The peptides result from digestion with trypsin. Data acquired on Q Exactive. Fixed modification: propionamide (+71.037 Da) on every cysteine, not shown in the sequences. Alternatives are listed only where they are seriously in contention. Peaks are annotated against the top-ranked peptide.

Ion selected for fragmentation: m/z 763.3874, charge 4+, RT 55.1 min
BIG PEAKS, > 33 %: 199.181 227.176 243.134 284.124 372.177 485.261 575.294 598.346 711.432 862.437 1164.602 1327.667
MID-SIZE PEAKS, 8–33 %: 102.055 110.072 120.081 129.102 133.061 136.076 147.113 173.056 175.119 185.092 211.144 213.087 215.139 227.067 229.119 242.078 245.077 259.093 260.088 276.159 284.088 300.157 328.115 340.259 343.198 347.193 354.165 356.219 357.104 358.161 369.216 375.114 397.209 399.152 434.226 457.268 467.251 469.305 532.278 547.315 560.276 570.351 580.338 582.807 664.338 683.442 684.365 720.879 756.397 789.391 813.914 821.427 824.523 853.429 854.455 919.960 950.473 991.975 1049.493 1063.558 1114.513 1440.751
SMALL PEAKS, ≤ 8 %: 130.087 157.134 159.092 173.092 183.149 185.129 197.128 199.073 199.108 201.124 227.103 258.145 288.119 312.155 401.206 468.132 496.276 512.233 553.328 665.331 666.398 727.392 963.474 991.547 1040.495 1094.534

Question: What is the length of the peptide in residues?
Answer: It has 27 residues.

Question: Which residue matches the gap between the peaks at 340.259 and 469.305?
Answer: The gap is 129.046, which matches glutamate (E), residue mass 129.043.

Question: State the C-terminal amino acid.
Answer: Lysine, symbol K.

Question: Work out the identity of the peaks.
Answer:
862.44	y15(2+)
199.18	a2
598.35	b5
227.18	b2
372.18	internal-IEE
485.26	internal-IIEE
243.13	internal-IE
711.43	b6
284.12	internal-PDA
1164.60	y10
575.29	y15(3+)
1327.67	b12
213.09	internal-DP
664.34	y11(2+)
102.06	imm(E)
215.14	internal-TI
756.40	y13(2+)
821.43	y7
434.23	y4
950.47	y8
356.22	internal-IIE
684.37	y6
227.07	internal-ED-18
469.31	b4
110.07	imm(H)
397.21	internal-PDAL
1049.49	y19(2+)
136.08	imm(Y)
853.43	y15-18(2+)
813.91	y14(2+)
1063.56	y9
919.96	y16(2+)
340.26	b3
242.08	internal-DGS-18
547.32	y5
173.06	internal-DG
259.09	internal-EE
245.08	internal-ED
720.88	y12(2+)
991.98	y18(2+)
129.10	y1-18
147.11	y1
185.09	internal-DP-28
570.35	a5
580.34	b5-18
399.15	internal-DPDA
354.17	internal-IEE-18
375.11	internal-DGSD
532.28	y9(2+)
347.19	y3
824.52	b7
328.12	internal-DPD
1440.75	y12
358.16	internal-LED
260.09	internal-DGS
582.81	y10(2+)
560.28	internal-PDALY
276.16	y2
300.16	internal-DAL
401.21	internal-LSAE
1040.50	y19-18(2+)
258.15	y2-18
201.12	internal-LS
130.09	y1-17
963.47	y17(2+)
185.13	internal-AL
157.13	internal-AL-28
197.13	internal-TI-18
288.12	internal-SAE

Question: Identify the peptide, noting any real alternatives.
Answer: LIIEELLEDGSDPDALYTIEHHLSAEK, probability 0.99

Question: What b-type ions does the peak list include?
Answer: b2, b3, b4, b5, b6, b7 and b12.

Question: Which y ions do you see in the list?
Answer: y1, y2, y3, y4, y5, y6, y7, y8, y9, y10, y11, y12, y13, y14, y15, y16, y17, y18 and y19.

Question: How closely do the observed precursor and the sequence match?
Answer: Expected m/z 763.3856; deviation +2.4 ppm.